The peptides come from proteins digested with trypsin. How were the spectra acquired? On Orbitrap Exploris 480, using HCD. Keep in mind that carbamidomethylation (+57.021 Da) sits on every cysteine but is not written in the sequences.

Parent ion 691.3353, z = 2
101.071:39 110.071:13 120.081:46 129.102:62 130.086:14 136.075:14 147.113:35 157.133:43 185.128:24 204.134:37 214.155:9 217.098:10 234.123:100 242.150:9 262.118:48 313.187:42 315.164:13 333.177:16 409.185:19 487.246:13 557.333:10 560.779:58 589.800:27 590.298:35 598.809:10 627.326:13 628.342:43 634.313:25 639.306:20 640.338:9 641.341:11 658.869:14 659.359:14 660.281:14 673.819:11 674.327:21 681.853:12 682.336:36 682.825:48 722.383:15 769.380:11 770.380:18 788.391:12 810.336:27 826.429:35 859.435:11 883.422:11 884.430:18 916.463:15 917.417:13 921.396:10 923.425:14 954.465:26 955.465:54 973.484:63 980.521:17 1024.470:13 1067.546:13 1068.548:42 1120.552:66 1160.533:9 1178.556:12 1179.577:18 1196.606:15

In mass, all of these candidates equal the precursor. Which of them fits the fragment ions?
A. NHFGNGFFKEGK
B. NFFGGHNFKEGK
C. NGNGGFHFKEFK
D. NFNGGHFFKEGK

Pick B, NFFGGHNFKEGK. Matched b and y ions stand at 6 for A, 15 for B, 2 for C and 9 for D.

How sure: very strong
Fragment assignments:
110.07	immonium H
120.08	immonium F
129.10	y1-H2O
130.09	y1-NH3
147.11	y1
204.13	y2
234.12	a2
262.12	b2
315.16	y3-H2O
333.18	y3
409.19	b3
487.25	y9++
560.78	y10++
634.31	y11++
660.28	b6
682.34	parent-H2O++
682.83	parent-NH3++
722.38	y6
859.44	y7
916.46	y8
921.40	b8
955.47	y9-H2O
973.48	y9
1120.55	y10
1160.53	b10-H2O
Probable second peptide in the scan: AIQIANEHNELK, 2+, precursor 690.37. Ions: b2 185.13, b3 313.19, y5 640.34, y6 769.38, y7 883.42, y8 954.47, y9 1067.55